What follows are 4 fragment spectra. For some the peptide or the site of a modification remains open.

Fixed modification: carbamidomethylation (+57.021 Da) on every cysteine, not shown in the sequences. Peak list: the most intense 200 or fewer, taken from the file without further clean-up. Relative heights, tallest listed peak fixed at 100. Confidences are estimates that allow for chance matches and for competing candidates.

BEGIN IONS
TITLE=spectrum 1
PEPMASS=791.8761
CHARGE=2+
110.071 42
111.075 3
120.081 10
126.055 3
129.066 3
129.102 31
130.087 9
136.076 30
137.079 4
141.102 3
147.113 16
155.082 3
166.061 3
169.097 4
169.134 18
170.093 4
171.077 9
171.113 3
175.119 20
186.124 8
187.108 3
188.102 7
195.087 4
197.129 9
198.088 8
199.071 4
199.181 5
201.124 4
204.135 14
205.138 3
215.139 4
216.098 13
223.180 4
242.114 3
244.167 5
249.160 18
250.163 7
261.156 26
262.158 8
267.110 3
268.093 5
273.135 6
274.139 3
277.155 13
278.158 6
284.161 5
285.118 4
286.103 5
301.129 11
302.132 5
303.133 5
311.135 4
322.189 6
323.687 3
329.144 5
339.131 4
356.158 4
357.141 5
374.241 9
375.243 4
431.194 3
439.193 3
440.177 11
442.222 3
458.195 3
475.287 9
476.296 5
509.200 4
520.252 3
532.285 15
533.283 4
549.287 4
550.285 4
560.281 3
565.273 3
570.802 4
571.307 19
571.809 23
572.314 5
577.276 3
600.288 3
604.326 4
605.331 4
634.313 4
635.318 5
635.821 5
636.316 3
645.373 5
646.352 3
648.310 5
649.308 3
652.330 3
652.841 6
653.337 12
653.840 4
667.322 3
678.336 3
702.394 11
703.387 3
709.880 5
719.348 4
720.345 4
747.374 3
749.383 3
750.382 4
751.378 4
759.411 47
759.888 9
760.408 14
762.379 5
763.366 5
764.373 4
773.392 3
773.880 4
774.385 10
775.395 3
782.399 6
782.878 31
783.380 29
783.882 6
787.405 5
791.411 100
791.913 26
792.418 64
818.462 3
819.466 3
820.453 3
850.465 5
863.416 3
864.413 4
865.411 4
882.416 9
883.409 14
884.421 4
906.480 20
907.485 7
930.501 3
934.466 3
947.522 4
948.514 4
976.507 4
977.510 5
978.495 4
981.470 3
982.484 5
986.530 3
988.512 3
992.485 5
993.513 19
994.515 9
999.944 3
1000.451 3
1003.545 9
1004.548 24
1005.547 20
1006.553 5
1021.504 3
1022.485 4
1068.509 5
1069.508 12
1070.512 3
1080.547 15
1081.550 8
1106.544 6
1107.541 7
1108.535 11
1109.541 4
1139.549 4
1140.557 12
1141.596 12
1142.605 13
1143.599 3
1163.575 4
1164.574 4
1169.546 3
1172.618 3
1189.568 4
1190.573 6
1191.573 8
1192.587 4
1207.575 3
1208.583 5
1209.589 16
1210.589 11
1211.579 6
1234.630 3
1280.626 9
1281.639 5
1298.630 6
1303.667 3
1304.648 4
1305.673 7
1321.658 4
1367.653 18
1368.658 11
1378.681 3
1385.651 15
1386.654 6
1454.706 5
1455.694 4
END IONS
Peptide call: QSSATS(fo)SFGGLGGGSVR [0.70]; else QSSAT(fo)SSFGGLGGGSVR [0.20]
Positional isomers that this scan does not fully resolve.
From protein: Keratin, type I cytoskeletal 19 (KRT19, P08727); Organism: Homo sapiens
What each peak is (best match):
F immonium 120.08
y1+ 175.12
a2+ 188.10
b2-H2O+ 198.09
b2-NH3+ 199.07
b2+ 216.10
b3-H2O+ 285.12
b3-NH3+ 286.10
b4-H2O+ 356.16
b4-NH3+ 357.14
b5-NH3+ 458.20
y6+ 532.29
y7+ 645.37
y8+ 702.39
y9+ 759.41
y9+ 13C 760.41
precursor-H2O++ 782.88
precursor-H2O++ 13C 783.38
precursor-H2O++ 13C2 783.88
y10+ 906.48
y10+ 13C 907.49
y11+ 993.51
y11+ 13C 994.52
y12+ 1108.54
y12+ 13C 1109.54
y13-H2O+ 1191.57
y13-H2O+ 13C 1192.59
y13+ 1209.59
y13+ 13C 1210.59
y14+ 1280.63
y14+ 13C 1281.64
y15+ 1367.65
y15+ 13C 1368.66
y16+ 1454.71

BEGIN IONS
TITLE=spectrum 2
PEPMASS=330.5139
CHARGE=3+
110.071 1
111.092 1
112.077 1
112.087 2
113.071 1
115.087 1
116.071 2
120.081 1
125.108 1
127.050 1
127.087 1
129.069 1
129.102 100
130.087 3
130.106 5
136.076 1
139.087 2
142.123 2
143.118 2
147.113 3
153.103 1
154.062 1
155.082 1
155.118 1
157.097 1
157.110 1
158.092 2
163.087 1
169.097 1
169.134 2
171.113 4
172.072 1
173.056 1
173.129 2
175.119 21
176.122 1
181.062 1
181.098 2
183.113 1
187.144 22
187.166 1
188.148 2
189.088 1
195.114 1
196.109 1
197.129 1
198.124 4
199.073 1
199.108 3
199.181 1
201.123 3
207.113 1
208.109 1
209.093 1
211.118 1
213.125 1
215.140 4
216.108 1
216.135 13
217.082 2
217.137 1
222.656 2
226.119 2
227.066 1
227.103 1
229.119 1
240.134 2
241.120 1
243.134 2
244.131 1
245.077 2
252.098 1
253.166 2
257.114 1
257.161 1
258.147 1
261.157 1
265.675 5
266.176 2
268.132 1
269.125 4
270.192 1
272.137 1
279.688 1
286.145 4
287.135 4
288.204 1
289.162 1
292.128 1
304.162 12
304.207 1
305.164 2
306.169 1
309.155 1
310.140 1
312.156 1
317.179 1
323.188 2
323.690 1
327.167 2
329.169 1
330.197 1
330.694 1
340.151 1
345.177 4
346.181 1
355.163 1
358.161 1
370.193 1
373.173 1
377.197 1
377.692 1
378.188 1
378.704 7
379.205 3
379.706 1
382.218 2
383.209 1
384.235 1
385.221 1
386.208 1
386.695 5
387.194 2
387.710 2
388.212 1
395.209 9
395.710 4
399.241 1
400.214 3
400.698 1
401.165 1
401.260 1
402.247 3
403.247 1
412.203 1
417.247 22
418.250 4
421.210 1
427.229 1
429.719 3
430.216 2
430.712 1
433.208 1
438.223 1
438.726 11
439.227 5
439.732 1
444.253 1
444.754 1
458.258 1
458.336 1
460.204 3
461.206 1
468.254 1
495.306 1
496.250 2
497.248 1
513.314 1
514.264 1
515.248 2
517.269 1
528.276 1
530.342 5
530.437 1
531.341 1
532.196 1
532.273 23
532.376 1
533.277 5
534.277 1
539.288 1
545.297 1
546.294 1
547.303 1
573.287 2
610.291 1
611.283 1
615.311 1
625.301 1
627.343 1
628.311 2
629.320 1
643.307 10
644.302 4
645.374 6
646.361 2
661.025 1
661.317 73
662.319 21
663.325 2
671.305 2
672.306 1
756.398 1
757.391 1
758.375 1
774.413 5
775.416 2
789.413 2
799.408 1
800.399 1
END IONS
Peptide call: unassigned

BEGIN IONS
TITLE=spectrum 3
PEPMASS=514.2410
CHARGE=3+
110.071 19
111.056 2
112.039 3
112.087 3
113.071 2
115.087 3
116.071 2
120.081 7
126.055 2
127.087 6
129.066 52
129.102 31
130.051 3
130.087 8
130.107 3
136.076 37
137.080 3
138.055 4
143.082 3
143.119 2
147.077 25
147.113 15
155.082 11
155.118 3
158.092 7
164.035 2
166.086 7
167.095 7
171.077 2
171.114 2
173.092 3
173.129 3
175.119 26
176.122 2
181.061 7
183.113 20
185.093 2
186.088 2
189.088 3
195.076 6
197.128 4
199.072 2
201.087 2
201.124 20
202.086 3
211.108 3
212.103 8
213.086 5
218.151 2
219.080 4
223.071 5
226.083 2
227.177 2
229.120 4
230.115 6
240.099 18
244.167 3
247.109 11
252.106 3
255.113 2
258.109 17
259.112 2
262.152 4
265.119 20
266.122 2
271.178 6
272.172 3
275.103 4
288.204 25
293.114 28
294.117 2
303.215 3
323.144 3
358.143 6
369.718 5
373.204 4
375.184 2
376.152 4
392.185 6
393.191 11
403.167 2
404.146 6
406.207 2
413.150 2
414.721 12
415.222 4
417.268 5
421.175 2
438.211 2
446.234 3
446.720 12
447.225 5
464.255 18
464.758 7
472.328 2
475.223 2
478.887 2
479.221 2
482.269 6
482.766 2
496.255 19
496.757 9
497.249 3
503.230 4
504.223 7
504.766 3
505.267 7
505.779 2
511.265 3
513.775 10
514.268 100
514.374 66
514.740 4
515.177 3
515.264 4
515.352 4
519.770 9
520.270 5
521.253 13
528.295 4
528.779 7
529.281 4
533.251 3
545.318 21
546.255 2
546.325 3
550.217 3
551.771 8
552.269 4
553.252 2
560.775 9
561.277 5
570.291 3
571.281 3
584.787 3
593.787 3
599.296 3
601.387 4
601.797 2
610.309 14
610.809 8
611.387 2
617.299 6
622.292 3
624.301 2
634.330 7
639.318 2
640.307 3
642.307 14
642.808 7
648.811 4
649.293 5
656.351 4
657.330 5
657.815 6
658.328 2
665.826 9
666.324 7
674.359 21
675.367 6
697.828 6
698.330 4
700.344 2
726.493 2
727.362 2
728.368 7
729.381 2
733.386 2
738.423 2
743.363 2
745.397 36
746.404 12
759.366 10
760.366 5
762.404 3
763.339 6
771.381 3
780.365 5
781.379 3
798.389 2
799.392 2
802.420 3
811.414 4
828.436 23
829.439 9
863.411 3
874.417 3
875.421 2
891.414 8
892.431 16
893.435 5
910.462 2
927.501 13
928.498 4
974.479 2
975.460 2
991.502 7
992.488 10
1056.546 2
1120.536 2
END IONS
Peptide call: (ac)-SQYEVM(ox)AEQNRK [0.85]
Mods: acetylation on the N-terminus and oxidation on M6; Elemental formula: C63H101N19O24S; Precursor mass error: +1.6 ppm; Cleavages seen: 10 of 11; From protein: Keratin, type I cytoskeletal 19 (KRT19, P08727); Organism: Homo sapiens
What each peak is:
R-NH3 immonium 112.09
y1-H2O+ 129.10
b1+ 130.05
y1-NH3+ 130.09
y1-H2O+ 13C 130.11
Y immonium 136.08
Y immonium 13C 137.08
y1+ 147.11
a2+ 230.12
b2-H2O+ 240.10
b2+ 258.11
b2+ 13C 259.11
y2+ 303.22
int. EVM(ox)-H2O 358.14
y6++ 373.20
int. EVM(ox) 376.15
int. YEV 392.19
b3-H2O+ 403.17
b3-NH3+ 404.15
y7-CH4SO++ 414.72
y7-CH4SO++ 13C 415.22
b3+ 421.18
y7-NH3++ 438.21
y7++ 446.72
y7++ 13C 447.23
y8-CH4SO++ 464.26
y8-CH4SO++ 13C 464.76
y8++ 496.26
y8++ 13C 496.76
y4-NH3+ 528.30
y9-CH4SO++ 528.78
y9-CH4SO++ 13C 529.28
y4+ 545.32
y4+ 13C 546.33
b4+ 550.22
y9-H2O++ 551.77
y9-H2O++ 13C 552.27
y9++ 560.78
y9++ 13C 561.28
y10-CH4SO++ 610.31
y10-CH4SO++ 13C 610.81
y10++ 642.31
y10++ 13C 642.81
y5-H2O+ 656.35
y5-NH3+ 657.33
y5-NH3+ 13C 658.33
y5+ 674.36
y5+ 13C 675.37
y11-NH3++ 697.83
y11-NH3++ 13C 698.33
y6-NH3+ 728.37
y6+ 745.40
y6+ 13C 746.40
y7-CH4SO+ 828.44
y7-CH4SO+ 13C 829.44
y7-H2O+ 874.42
y7-H2O+ 13C 875.42
y7+ 892.43
y7+ 13C 893.44
y8-CH4SO+ 927.50
y8-CH4SO+ 13C 928.50
y8-NH3+ 974.48
y8+ 991.50
y9-CH4SO+ 1056.55
y9+ 1120.54

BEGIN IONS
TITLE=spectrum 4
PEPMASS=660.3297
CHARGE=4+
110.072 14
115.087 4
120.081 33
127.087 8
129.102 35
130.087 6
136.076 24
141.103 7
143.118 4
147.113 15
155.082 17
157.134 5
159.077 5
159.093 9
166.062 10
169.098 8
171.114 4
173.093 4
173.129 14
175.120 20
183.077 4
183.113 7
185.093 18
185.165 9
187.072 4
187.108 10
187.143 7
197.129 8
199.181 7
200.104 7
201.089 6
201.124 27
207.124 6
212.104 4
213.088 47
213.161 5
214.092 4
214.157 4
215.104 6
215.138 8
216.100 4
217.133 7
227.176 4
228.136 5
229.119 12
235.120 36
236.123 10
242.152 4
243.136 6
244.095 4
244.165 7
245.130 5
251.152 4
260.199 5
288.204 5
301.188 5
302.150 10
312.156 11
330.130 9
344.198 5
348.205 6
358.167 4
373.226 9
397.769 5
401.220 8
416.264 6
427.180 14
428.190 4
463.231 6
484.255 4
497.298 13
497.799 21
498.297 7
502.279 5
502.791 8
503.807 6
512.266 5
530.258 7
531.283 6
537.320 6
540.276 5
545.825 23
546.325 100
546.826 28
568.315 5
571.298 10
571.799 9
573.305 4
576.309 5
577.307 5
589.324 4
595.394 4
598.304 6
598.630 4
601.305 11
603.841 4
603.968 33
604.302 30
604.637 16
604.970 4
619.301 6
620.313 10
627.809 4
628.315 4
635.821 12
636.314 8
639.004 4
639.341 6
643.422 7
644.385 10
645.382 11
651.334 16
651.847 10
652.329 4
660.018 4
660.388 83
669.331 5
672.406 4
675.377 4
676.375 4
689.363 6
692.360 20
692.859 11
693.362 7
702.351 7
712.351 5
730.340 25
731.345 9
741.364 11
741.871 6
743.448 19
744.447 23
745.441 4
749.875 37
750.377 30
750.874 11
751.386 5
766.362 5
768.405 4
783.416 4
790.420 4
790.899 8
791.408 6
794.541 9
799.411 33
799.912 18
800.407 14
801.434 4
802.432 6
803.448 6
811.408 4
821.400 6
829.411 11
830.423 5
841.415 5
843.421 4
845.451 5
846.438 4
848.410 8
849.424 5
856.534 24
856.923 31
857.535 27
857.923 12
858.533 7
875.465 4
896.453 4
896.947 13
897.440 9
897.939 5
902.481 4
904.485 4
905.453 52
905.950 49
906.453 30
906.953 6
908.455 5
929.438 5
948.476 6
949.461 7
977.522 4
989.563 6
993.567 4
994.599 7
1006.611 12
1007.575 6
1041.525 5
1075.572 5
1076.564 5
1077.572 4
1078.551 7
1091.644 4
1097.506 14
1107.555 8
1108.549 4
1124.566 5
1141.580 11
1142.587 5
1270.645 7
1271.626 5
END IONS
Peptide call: GPFVEAEVPDVDLECPDAK(fo)LKGPK [0.45]; else GPFVEAEVPDVDLECPDAKLK(fo)GPK [0.35]
Positional isomers that this scan does not fully resolve.
What each peak is (best match):
F immonium 120.08
a2+ 127.09
y1-H2O+ 129.10
y1-NH3+ 130.09
y1+ 147.11
b2+ 155.08
y2+ 244.17
y3+ 301.19
b3+ 302.15
int. VPD 312.16
int. EAE 330.13
int. PFV 344.20
b4+ 401.22
int. PDVD 427.18
b5+ 530.26
y10++ 571.30
y10++ 13C 571.80
a6+ 573.31
b6+ 601.31
y16+++ 603.97
y16+++ 13C 604.30
y16+++ 13C2 604.64
y16+++ 13C3 604.97
y11++ 635.82
y12++ 692.36
y12++ 13C 692.86
y12++ 13C2 693.36
b7+ 730.34
b7+ 13C 731.35
y13-NH3++ 741.36
y13-NH3++ 13C 741.87
y13++ 749.88
y13++ 13C 750.38
y13++ 13C2 750.87
y14-H2O++ 790.42
y14-NH3++ 790.90
y14++ 799.41
y14++ 13C 799.91
y14++ 13C2 800.41
b8-H2O+ 811.41
b8+ 829.41
y15-NH3++ 848.41
y15++ 856.92
y16-H2O++ 896.45
y16-NH3++ 896.95
y16++ 905.45
y16++ 13C 905.95
y16++ 13C2 906.45
y16++ 13C3 906.95
b9-H2O+ 908.46
y10-NH3+ 1124.57
y10+ 1141.58
y10+ 13C 1142.59
y11+ 1270.65

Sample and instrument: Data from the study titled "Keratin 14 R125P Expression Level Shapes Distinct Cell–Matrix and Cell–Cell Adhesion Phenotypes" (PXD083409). Sample organism: Homo sapiens. Conditions of this sample: material: integrin adhesion complexes from keratinocytes; time: 72 h culture; extract: DTBP-crosslinked integrin adhesion complex isolation, in-gel trypsin digestion. Digestion protease: trypsin. The experiment used Q Exactive HF as its mass spectrometer.